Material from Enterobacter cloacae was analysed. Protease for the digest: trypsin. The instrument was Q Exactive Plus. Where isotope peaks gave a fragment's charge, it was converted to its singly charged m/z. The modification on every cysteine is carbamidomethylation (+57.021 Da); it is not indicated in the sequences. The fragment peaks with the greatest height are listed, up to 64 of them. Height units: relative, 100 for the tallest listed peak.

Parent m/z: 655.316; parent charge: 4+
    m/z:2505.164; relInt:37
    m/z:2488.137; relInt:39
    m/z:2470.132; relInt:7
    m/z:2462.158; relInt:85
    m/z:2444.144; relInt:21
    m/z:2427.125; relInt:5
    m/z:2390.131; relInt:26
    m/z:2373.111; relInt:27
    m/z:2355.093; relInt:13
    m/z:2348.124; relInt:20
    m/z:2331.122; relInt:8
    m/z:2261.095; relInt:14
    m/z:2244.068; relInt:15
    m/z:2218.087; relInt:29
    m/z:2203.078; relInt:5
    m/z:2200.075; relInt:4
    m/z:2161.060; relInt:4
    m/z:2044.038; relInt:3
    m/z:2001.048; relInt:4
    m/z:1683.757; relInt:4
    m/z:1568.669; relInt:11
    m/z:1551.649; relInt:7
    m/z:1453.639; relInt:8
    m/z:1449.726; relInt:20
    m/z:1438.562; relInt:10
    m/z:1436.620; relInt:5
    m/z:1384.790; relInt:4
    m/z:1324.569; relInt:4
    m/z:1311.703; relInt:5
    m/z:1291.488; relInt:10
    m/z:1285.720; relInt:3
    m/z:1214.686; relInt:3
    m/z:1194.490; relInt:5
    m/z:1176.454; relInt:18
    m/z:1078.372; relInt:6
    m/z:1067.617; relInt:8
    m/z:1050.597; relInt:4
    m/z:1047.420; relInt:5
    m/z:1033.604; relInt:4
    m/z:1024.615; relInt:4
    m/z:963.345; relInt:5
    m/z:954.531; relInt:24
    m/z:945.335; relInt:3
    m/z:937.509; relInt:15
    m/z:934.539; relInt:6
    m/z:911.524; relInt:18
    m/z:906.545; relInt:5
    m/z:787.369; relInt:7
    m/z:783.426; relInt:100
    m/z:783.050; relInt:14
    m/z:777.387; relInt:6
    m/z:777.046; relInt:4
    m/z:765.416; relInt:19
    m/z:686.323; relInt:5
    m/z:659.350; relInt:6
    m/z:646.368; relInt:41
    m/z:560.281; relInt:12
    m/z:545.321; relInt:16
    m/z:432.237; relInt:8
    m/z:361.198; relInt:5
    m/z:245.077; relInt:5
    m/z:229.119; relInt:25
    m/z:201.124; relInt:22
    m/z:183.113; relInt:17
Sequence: LDEGCTERDDVNFLK[Carbamyl]HTLAWR
Assignment confidence: 85%
Not ruled out: n/a
Modified residues: carbamylation on K15
Molecular formula: C112H172N34O37S
Monoisotopic mass: 2617.2343 Da
Intensity explained: 55%
Bonds covered: 13 of 20
Precursor neutral mass: 2617.235 Da
Residues the ladder does not order: G4-C5, T6-N12
Matched peaks: y2 361.198; y3 432.237; y4 545.321; y5 646.368; y6 783.426; y7 954.531; y8 1067.617; y9 1214.686; y16 2044.038; y18 2261.095; y19 2390.131; y20 2505.164; b2 229.119; b13 1551.649; b20 2444.144; y6-H2O 765.416; y7-NH3 937.509; y8-NH3 1050.597; y10-NH3 1311.703; y18-NH3 2244.068; y19-NH3 2373.111; y20-NH3 2488.137; b20-NH3 2427.125; a2 201.124; int. DE 245.077